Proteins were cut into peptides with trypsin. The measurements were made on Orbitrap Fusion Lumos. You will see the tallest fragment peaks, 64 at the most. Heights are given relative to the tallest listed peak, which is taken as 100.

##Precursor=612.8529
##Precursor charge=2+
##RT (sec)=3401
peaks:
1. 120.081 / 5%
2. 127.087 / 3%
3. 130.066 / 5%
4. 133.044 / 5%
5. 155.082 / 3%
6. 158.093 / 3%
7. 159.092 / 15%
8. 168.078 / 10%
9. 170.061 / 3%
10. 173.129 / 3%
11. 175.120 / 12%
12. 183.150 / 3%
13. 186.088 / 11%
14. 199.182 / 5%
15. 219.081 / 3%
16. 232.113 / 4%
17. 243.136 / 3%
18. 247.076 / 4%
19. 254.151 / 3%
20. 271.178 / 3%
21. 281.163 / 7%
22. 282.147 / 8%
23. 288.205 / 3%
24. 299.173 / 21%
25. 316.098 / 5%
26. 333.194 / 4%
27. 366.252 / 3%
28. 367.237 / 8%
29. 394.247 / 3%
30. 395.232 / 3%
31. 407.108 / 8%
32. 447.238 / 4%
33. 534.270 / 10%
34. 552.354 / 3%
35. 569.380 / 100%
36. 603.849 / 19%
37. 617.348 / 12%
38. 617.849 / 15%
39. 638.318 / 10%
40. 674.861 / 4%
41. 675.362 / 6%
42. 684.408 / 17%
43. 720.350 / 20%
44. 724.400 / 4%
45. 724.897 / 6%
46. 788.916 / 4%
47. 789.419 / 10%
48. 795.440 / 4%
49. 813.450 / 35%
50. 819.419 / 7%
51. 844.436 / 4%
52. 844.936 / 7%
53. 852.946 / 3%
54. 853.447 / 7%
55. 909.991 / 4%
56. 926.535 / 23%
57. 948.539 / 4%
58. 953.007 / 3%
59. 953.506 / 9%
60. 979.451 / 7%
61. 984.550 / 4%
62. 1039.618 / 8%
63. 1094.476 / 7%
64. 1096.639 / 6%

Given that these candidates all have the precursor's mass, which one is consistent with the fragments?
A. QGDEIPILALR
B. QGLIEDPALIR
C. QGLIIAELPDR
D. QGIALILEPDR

Option: B; peptide: QGLIEDPALIR. b and y ions with a match: 5 for A, 10 for B, 7 for C and 6 for D.

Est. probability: 0.99
Fragment annotation: {"a2": 158.093, "b2-H2O": 168.078, "y1": 175.120, "b2": 186.088, "internal IE": 243.136, "a3": 271.178, "b3-H2O": 281.163, "b3-NH3": 282.147, "y2": 288.205, "b3": 299.173, "b4-H2O": 394.247, "b4-NH3": 395.232, "y5-NH3": 552.354, "y5": 569.380, "prec-H2O^2": 603.849, "b6-H2O": 638.318, "y6": 684.408, "y7-H2O": 795.440, "y7": 813.450, "y8": 926.535, "y9": 1039.618, "y10": 1096.639}
Probable co-eluting peptide: MDC(cam)VWSNWK (2+), giving b2 247.076, y2 333.194, b3 407.108, y3 447.238, y4 534.270, y5 720.350, y6 819.419, y7 979.451, y8 1094.476